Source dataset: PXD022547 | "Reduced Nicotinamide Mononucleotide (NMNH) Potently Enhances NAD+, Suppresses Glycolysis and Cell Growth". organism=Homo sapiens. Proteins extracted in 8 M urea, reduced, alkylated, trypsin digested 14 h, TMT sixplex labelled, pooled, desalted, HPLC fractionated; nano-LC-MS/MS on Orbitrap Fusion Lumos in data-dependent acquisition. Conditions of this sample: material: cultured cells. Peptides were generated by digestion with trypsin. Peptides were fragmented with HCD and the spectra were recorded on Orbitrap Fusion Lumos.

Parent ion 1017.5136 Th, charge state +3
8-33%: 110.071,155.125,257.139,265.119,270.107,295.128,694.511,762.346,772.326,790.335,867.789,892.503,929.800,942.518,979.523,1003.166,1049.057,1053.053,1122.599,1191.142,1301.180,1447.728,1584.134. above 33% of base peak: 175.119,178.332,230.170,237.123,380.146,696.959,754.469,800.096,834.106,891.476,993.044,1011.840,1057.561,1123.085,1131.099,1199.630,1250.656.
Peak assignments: 175.119 y1 +R, 696.959 y7^2, 754.469 y8^2 +D, 942.518 y11^2 +TC[Carbamidomethyl]D, 993.044 y12^2 +T, 1057.561 y13^2 +E, 1131.099 y14^2 +F, 1199.630 y15^2 +H, 265.119 b2 +TY, 380.146 b3 +D, 790.335 b7, 1049.057 y13-NH3^2, 1122.599 y14-NH3^2, 772.326 b7-H2O, 237.123 a2, 1011.840 precursor-NH3^3, 110.071 imm H, 230.170 intact tag
Proposed peptide: TYDATTHFETTC[Carbamidomethyl]DDIK[TMT6plex]NIYK[TMT6plex]R [0.99]
PTMs: carbamidomethylation on C12, a TMT 6/10/11-plex tag on K16 and a TMT 6/10/11-plex tag on K20 | Error: -1.0 ppm | Intensity explained: 57% | Bond coverage: 10 of 20 | Organism: Homo sapiens